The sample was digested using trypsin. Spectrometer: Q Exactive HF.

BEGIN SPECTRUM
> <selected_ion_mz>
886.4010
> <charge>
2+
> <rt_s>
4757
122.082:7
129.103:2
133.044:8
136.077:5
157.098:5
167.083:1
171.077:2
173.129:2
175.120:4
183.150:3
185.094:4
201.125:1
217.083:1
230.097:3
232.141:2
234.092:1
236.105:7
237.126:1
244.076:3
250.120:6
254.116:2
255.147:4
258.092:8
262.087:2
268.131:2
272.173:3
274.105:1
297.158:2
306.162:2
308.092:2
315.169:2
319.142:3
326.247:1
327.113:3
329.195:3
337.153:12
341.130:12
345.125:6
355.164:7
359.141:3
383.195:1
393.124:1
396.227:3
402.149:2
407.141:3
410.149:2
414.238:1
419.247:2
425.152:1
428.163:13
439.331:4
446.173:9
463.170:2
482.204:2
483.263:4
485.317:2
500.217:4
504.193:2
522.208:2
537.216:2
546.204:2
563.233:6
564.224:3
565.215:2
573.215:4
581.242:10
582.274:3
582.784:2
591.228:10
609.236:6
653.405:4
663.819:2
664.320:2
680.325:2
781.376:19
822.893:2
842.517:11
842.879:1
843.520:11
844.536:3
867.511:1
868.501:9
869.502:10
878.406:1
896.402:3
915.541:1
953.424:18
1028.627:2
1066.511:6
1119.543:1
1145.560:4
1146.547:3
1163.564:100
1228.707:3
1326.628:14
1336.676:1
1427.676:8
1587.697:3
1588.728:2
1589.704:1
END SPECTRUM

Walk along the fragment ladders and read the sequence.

The precursor ion at m/z 886.4010 carries charge 2+, so its neutral mass is 1770.787 Da.

From a start of water plus a proton (19.018), the y ions read from the C-terminal end:
y1 175.120: +156.102 = R
y2 306.162: +131.042 = M
y3 419.247: +113.085 = L/I
y5 680.325: +261.078 = a gap that could be C(+57.02) + T, or M(+15.99) + N
y6 781.376: +101.051 = T
y7 896.402: +115.026 = D
y8 953.424: +57.022 = G
y9 1066.511: +113.087 = L/I
y10 1163.564: +97.053 = P
y11 1326.628: +163.064 = Y
y12 1427.676: +101.048 = T
y13 1587.697: +160.021 = C(+57.02)
Interval from the last y ion to the full peptide (MH+): 184.10 = a gap that could be P + S

From the N-terminus, the b series, with one proton (1.007) as its origin:
b2 185.094: +184.087 = a gap that could be P + S
b3 345.125: +160.031 = C(+57.02)
b4 446.173: +101.048 = T
b5 609.236: +163.063 = Y

Putting the steps together: [184.087]C(cam)TYPLGDT[261.078]LMR. This is not a full sequence. Each L may be isoleucine.

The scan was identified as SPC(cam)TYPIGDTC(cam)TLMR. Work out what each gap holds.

SP accounts for the 184.087 gap (calc. 184.085).
C(cam)T accounts for the 261.078 gap (calc. 261.078).
The peptide's calculated mass is 1770.774 Da.

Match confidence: near certain, 99%
Fragment annotation: imm. C(cam) 133.044; imm. Y 136.077; a2 157.098; b2-H2O 167.083; y1 175.120; b2 185.094; internal DT 217.083; internal PC(cam)-CO 230.097; internal C(cam)T-CO 234.092; internal C(cam)T-H2O 244.076; internal PC(cam) 258.092; internal C(cam)T 262.087; internal GDT 274.105; y2 306.162; b3-H2O 327.113; internal PC(cam)T-H2O 341.130; b3 345.125; internal PC(cam)T 359.141; internal PIGD 383.195; internal C(cam)TY-H2O 407.141; y3 419.247; internal C(cam)TY 425.152; b4-H2O 428.163; b4 446.173; internal PC(cam)TY 522.208; a5 581.242; b5-H2O 591.228; b5 609.236; y11++ 663.819; y11++ M+1 664.320; y5 680.325; y6 781.376; y14++ 842.879; y7 896.402; y8 953.424; y9 1066.511; y10-H2O 1145.560; y10-NH3 1146.547; y10 1163.564; y11 1326.628; y12 1427.676; y13 1587.697